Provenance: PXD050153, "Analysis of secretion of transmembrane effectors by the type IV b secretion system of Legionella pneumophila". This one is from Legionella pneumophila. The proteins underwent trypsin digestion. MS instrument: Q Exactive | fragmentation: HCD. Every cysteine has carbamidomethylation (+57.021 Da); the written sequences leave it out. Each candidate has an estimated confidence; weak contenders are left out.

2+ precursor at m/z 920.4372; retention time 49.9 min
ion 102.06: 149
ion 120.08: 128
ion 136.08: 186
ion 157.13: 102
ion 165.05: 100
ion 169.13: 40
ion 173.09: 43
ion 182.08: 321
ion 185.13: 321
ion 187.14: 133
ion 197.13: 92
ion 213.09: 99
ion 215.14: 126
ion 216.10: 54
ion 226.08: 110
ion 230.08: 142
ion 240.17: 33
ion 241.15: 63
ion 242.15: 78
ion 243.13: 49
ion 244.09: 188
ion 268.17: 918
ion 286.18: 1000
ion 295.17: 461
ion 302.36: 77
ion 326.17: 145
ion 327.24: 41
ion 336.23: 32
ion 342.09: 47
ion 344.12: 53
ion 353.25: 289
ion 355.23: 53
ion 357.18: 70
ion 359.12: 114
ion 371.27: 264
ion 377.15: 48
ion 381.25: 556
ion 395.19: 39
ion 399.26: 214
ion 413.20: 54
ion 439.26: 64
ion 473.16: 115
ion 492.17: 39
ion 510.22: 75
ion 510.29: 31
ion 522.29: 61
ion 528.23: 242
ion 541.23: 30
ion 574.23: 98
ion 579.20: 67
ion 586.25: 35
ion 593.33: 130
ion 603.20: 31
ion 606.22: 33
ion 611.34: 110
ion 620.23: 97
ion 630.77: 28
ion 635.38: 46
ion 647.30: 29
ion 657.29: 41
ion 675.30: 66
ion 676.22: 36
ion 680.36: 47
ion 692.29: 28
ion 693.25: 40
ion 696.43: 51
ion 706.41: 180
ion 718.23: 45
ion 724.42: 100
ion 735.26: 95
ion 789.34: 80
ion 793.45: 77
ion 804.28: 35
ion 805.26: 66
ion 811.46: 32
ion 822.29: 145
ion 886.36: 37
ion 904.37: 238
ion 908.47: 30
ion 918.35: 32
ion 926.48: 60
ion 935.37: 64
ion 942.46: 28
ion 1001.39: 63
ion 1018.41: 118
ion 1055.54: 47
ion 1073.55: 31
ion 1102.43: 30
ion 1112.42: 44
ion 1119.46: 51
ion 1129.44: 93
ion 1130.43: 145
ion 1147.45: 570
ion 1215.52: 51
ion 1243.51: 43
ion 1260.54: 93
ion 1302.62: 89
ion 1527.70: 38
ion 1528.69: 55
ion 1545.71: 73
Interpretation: LATLPDLSDFNDNEIY
Certainty: confident
Error: +1.3 ppm; Intensity explained: 67%; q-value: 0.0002; Source protein: Uncharacterized protein (Q9RDY7); Protein positions: 69-84; Neutral mass: 1838.860 Da; Order not fixed by the main ion series: L1-A2, P5-D6, N11-D12, N13-E14
Assigned peaks: {"102.06": "immonium E", "120.08": "immonium F", "136.08": "immonium Y", "157.13": "a2", "173.09": "internal-AT", "182.08": "y1", "185.13": "b2", "187.14": "internal-TL-CO", "197.13": "internal-TL-H2O", "213.09": "internal-PD", "215.14": "internal-TL", "216.10": "internal-NE-CO", "226.08": "internal-NE-H2O", "230.08": "internal-ND", "243.13": "internal-EI", "244.09": "internal-NE", "268.17": "b3-H2O", "286.18": "b3", "295.17": "y2", "326.17": "internal-LPD", "344.12": "internal-NDN", "357.18": "internal-NEI", "359.12": "internal-DNE", "371.27": "a4", "377.15": "internal-DFN", "381.25": "b4-H2O", "399.26": "b4", "413.20": "internal-PDLS", "439.26": "internal-LPDL", "473.16": "internal-NDNE", "492.17": "internal-DFND", "528.23": "internal-PDLSD", "593.33": "b6-H2O", "611.34": "b6", "675.30": "internal-PDLSDF", "696.43": "a7", "706.41": "b7-H2O", "724.42": "b7", "793.45": "b8-H2O", "811.46": "b8", "908.47": "b9-H2O", "926.48": "b9", "1055.54": "b10-H2O", "1073.55": "b10", "1302.62": "b12", "1527.70": "b14-H2O", "1528.69": "b14-NH3", "1545.71": "b14"}